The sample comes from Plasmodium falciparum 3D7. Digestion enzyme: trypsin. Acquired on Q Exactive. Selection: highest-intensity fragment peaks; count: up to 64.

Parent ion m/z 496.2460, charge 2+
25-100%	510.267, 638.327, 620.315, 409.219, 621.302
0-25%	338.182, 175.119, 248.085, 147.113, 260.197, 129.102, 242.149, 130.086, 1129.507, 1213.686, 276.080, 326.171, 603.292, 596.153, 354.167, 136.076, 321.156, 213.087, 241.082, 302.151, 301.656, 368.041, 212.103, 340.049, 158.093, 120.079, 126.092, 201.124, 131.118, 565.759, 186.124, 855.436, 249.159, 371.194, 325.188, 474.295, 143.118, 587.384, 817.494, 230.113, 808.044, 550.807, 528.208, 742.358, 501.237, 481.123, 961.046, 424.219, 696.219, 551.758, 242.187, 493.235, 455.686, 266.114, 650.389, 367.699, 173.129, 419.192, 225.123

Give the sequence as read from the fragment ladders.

Neutral precursor mass: 990.477 Da, from m/z 496.2460 at charge 2+.

y series, reading in from the C-terminus, initial value water plus a proton (19.018):
y1 175.119: +156.101 = R
y2 338.182: +163.063 = Y
y3 409.219: +71.037 = A
y4 510.267: +101.048 = T
y5 638.327: +128.060 = Q
Between the last y ion and the whole peptide (MH+): 353.16 = a stretch of undetermined residues

Series: b; read from: N-terminus; start: a proton (1.007):
b? 241.082: +240.075 = a stretch of undetermined residues
b? 354.167: +113.085 = L/I

So far the sequence reads (240.075 Da)LQTAYR, with masses in place of the unread parts. L is written for L/I.

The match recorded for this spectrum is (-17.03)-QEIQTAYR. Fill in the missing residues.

240.075 Da is (-17.03)-QE, whose residues add up to 240.075.
The whole peptide comes to 990.477 Da, against 990.477 measured.

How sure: secure, 99%
Explained peaks:
  136.076 imm Y
  158.093 y1-NH3
  175.119 y1
  212.103 int. QT-H2O
  213.087 a2
  230.113 int. QT
  241.082 b2
  242.149 int. IQ
  321.156 y2-NH3
  326.171 a3
  338.182 y2
  354.167 b3
  367.699 y6-NH3²⁺
  371.194 int. EIQ
  409.219 y3
  510.267 y4
  620.315 y5-H2O
  621.302 y5-NH3
  638.327 y5